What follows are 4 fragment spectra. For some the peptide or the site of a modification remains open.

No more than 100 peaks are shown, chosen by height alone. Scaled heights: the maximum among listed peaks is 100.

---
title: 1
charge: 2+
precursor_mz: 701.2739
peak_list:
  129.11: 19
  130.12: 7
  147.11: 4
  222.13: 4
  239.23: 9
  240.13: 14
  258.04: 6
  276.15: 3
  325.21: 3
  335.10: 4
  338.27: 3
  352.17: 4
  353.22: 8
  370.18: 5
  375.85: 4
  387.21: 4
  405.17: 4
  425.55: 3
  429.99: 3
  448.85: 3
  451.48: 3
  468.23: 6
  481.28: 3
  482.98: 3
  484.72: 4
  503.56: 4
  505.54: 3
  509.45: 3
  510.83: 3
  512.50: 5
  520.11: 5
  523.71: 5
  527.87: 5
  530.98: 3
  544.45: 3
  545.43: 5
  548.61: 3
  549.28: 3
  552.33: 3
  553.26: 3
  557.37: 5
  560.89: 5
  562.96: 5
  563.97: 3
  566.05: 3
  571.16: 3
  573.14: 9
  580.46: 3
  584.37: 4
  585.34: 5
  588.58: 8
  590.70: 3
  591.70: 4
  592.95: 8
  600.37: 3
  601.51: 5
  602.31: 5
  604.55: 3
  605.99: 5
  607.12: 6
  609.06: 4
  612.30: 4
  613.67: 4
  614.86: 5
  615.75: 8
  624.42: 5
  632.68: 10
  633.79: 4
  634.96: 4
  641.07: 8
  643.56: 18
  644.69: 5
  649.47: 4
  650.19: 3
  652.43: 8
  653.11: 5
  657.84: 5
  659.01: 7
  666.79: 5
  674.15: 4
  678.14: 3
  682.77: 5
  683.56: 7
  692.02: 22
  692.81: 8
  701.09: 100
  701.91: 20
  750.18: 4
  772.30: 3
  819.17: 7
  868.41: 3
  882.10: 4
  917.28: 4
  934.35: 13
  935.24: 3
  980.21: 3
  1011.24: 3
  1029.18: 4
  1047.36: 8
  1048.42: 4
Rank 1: QKIDS(ph)DDDEEK
Chance of being right: 0.99
What each peak is: 692.02 (prec-H2O 2+) | 129.11 (y1-H2O) | 240.13 (b2-NH3) | 934.35 (y8-H3PO4) | 239.23 (b2-H2O) | 573.14 (y9 2+) | 652.43 (prec-H3PO4 2+) | 1047.36 (y9-H3PO4) | 353.22 (b3-NH3) | 819.17 (y7-H3PO4) | 468.23 (b4-NH3) | 520.11 (y4) | 370.18 (b3) | 387.21 (y3-H2O) | 147.11 (y1) | 750.18 (y6) | 917.28 (y7) | 352.17 (b3-H2O) | 405.17 (y3) | 1048.42 (y9-H3PO4 13C) | 935.24 (y8-H3PO4 13C) | 276.15 (y2)

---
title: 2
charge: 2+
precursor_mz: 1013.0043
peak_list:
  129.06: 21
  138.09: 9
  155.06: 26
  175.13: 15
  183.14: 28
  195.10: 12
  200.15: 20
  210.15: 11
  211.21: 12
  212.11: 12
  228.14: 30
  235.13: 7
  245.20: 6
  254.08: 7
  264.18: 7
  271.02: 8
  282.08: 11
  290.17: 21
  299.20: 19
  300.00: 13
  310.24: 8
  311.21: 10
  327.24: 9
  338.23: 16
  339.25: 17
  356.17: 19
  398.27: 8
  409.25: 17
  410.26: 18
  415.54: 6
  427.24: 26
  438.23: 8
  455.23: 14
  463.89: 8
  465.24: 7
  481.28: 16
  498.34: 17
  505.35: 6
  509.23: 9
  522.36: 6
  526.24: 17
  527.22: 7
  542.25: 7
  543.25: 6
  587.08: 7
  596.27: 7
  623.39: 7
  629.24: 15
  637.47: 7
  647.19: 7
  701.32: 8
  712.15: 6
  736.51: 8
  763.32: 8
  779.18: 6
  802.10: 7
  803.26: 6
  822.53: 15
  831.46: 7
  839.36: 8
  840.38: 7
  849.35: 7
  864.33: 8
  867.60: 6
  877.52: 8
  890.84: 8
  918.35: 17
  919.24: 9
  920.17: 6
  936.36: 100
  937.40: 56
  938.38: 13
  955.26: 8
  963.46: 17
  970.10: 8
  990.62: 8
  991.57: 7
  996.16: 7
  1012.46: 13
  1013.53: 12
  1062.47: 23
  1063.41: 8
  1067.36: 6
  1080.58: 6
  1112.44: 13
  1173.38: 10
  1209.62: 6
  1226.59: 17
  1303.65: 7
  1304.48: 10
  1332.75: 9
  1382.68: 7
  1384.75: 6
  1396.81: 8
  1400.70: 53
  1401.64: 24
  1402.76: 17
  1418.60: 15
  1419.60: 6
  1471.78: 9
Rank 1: unknown

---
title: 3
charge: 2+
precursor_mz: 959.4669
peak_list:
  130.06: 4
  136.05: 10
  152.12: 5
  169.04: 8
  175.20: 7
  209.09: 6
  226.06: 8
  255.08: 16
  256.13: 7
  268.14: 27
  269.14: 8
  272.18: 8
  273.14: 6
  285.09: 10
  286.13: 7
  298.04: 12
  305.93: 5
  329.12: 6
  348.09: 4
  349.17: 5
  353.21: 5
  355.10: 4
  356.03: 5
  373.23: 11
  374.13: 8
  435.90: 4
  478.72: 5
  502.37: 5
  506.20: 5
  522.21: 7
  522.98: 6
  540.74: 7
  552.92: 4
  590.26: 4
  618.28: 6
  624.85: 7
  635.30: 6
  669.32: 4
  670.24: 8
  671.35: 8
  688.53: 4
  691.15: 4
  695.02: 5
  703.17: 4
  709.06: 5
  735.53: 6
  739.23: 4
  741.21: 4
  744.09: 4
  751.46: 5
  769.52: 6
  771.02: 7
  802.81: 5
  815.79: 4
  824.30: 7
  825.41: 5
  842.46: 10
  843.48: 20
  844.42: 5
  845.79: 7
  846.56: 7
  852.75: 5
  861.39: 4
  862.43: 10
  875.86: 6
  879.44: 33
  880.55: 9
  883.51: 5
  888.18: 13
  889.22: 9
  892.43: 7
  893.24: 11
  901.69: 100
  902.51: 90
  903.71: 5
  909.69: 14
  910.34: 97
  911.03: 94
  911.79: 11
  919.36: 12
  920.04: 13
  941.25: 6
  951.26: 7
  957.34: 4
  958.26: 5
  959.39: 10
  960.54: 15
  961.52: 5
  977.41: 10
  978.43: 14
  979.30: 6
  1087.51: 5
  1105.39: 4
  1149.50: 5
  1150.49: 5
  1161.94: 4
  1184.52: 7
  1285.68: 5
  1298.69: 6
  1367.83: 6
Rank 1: unassigned

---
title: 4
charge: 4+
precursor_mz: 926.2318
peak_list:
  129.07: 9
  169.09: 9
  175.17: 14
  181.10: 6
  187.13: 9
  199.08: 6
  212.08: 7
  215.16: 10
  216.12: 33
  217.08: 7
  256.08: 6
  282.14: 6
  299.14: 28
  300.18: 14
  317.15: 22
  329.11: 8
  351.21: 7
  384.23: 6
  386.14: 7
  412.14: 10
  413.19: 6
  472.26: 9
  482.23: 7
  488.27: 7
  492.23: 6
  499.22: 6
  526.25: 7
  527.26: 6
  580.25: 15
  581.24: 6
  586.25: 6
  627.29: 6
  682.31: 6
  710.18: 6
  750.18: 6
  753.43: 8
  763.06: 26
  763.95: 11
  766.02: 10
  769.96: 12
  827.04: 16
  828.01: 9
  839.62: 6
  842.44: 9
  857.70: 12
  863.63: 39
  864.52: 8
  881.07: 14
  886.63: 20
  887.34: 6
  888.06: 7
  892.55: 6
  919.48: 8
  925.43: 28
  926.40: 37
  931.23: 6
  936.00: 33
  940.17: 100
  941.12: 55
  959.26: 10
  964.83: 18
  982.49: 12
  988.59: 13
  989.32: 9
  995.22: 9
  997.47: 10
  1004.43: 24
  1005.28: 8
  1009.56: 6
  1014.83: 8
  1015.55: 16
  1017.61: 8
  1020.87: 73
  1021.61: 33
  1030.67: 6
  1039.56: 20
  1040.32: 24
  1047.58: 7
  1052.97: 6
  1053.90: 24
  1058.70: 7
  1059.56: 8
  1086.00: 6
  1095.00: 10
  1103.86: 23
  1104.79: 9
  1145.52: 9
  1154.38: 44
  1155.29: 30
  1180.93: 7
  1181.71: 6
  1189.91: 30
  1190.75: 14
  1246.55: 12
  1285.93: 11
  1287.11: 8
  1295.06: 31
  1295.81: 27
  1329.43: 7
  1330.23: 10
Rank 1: none found

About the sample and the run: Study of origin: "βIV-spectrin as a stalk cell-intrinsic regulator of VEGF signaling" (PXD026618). Material from Mus musculus was analysed. The instrument used was Orbitrap Fusion Lumos. Fragments were measured at unit resolution, so match them within 0.5 m/z.